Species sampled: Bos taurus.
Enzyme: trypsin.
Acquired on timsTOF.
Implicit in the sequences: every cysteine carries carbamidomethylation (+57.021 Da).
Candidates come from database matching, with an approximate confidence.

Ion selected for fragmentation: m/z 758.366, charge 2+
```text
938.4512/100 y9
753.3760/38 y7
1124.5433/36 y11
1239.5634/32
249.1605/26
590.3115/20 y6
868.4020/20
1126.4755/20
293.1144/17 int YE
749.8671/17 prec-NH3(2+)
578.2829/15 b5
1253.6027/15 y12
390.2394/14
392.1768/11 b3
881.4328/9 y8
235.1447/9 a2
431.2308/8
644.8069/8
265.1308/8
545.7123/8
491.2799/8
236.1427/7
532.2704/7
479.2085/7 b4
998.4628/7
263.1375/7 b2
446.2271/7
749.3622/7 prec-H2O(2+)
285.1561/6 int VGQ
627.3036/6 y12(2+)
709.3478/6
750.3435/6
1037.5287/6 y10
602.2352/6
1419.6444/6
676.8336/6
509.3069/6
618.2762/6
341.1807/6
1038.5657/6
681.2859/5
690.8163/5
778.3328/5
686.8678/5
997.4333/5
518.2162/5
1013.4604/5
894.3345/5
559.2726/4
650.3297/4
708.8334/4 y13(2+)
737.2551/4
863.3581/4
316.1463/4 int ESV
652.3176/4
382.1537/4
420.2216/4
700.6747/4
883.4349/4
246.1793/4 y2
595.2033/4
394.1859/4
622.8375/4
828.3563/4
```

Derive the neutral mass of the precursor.
1514.717 Da [(m/z − 1.00728) × 2].

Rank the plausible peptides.
VYESVGQYGGETVK (prob. 99%)

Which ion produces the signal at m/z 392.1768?
m/z 392.1768 is due to b3, that is, the first 3 residues (VYE), charge 1+.

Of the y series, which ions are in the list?
y2, y6, y7, y8, y9, y10, y11, y12 and y13.

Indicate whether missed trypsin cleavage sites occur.
None.

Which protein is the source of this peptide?
Protein PALS1 (PALS1, A0A3Q1LY00), residues 242 to 255.